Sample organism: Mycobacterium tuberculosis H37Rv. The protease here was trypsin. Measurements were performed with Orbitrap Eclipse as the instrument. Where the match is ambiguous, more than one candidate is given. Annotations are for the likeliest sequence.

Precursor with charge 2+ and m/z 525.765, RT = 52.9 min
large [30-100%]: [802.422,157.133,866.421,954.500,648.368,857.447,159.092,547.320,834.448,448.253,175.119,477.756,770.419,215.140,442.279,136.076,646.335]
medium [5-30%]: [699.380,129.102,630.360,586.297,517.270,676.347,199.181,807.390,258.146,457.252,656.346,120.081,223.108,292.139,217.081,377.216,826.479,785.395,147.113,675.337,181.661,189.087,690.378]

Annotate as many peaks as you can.
- y1 +R, 175.119
- y3 +TT, 377.216
- y4 +A, 448.253
- y5 +V, 547.320
- y6 +T, 648.368
- y7 +W, 834.448
- b2 +TD, 217.081
- y6-H2O, 630.360
- a2, 189.087
- imm. W, 159.092

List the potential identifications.
- TDWTVATTR, 0.99

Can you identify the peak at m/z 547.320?
What appears at m/z 547.320 is y5, namely the last 5 residues (VATTR), charge 1+.

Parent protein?
Probable peptidase (Rv0457c, O07178), residues 281 to 289.